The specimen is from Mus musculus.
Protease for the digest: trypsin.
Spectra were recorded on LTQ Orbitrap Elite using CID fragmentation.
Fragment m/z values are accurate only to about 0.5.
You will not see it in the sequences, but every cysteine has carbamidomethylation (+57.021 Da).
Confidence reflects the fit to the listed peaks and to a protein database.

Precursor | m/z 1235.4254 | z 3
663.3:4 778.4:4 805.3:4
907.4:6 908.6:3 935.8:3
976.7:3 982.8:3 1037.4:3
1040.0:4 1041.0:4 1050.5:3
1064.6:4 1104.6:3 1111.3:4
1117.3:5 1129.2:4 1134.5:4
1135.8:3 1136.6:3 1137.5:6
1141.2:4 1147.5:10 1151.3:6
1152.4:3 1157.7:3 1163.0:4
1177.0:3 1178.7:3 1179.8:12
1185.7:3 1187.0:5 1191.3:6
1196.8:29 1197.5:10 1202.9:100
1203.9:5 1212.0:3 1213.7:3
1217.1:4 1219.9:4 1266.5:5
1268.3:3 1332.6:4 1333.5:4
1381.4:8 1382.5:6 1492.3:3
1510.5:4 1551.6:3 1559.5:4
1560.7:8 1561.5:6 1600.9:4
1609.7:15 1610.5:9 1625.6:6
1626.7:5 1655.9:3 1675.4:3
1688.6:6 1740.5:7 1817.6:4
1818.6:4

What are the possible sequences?
EPEMPGPREES[Phospho]EEEEEDDEDDDEEDEEEEK
Est. probability: 99%
Not ruled out: none in contention

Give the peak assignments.
y5 = 663.3, y6 = 778.4, y7 = 907.4, y17++ = 1064.6, y9 = 1151.3, precursor-H3PO4+++ = 1202.9, b20++ = 1219.9, y10 = 1266.5, y11 = 1381.4, y11 isotope = 1382.5, y12 = 1510.5, y26-H3PO4++ or b13-NH3 = 1560.7, y26++ = 1609.7, y13 = 1625.6, y13 isotope = 1626.7, b14-H2O = 1688.6, y14 = 1740.5, b15-H2O = 1817.6

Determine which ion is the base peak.
The peak at m/z 1202.9 is assigned to precursor-H3PO4+++, which represents the whole peptide after loss of phosphoric acid.

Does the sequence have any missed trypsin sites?
1 skipped, after R8.